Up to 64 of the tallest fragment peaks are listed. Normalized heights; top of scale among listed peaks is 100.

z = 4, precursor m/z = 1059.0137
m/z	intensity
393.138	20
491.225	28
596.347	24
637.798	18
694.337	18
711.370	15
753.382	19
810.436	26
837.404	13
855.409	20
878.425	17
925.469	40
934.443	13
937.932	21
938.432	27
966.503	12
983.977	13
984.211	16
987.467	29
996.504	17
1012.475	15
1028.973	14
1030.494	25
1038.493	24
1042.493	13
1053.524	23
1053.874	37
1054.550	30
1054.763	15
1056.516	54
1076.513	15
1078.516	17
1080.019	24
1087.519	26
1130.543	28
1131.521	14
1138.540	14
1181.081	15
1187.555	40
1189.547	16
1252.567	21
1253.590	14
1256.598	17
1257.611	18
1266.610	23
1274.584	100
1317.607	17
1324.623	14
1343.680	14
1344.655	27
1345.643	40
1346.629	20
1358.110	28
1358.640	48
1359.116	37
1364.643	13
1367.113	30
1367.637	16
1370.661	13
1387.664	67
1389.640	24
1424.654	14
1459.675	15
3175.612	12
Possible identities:
* TSLGPNGLDKMMVDKDGDVTVTNDGATILSMMDVDHQIAK (0.90)
Mods: none | Molecular formula: C176H294N48O64S4 | Cleavages seen: 17 of 39 | Source protein: T-complex protein 1 subunit epsilon (CCT5, P48643) | Protein positions: 50-89 | Species: Homo sapiens | Precursor neutral mass: 4232.026 Da | Order not shown by the fragments: T1-D9, K10-V13, K15-D18, T22-D24, G25-T27, H36-K40
Ion assignments:
596.347,y5
637.798,y11^2
694.337,y12^2
711.370,y6
810.436,y7
837.404,b9-H2O
855.409,b9
925.469,y8
937.932,b18^2
938.432,b18^2 M+1
966.503,b10-NH3
987.467,b19^2
1028.973,b20-H2O^2
1030.494,y19^2
1038.493,y9-H2O
1054.763,parent-NH3^4
1056.516,y9
1078.516,b21-H2O^2
1080.019,y20^2
1087.519,b21^2
1130.543,y21^2
1187.555,y10
1252.567,b24^2
1256.598,y11-H2O
1257.611,y24-NH3^2
1274.584,y11
1344.655,b13
1358.110,b27-H2O^2
1358.640,b27-NH3^2
1367.113,b27^2
1370.661,y12-NH3
1387.664,y12
1459.675,b14

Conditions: Organism(s): Homo sapiens. Sample conditions: strain: HEK293; material: cell lysate; extract: GFP-Trap affinity pull-down. Enzyme used for proteolysis: trypsin. Instrument and fragmentation method: Q Exactive HF-X, HCD.